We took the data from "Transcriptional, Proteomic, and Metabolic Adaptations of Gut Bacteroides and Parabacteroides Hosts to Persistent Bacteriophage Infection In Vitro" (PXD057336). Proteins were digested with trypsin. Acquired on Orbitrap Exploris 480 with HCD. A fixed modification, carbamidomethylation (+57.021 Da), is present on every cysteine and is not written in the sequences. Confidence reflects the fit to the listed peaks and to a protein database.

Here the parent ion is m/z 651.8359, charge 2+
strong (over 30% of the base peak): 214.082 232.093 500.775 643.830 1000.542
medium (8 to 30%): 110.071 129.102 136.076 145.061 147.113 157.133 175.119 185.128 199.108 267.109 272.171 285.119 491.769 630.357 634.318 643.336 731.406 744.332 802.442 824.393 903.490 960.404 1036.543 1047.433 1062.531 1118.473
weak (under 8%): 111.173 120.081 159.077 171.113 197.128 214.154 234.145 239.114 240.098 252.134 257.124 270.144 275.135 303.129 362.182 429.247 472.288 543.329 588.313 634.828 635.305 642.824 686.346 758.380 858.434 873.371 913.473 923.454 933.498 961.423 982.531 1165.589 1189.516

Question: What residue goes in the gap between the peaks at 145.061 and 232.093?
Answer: The step is 87.032; serine (S) has residue mass 87.032 and matches it.

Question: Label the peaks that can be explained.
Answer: 1000.542 (y10) | 500.775 (y10^2) | 214.082 (b3-H2O) | 232.093 (b3) | 731.406 (y7) | 285.119 (b4-H2O) | 802.442 (y8) | 903.490 (y9) | 630.357 (y6) | 272.171 (y2) | 199.108 (int PT) | 491.769 (y10-H2O^2) | 175.119 (y1) | 145.061 (b2) | 303.129 (b4) | 543.329 (y5) | 171.113 (int PT-CO) | 982.531 (y10-H2O) | 252.134 (int APT-H2O) | 472.288 (y4) | 270.144 (int APT) | 159.077 (int SA) | 275.135 (a4)

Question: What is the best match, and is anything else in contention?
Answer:
- SGSAPTATSASLPR [0.99]

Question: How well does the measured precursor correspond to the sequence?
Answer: Calc. m/z 651.8360, error -0.2 ppm.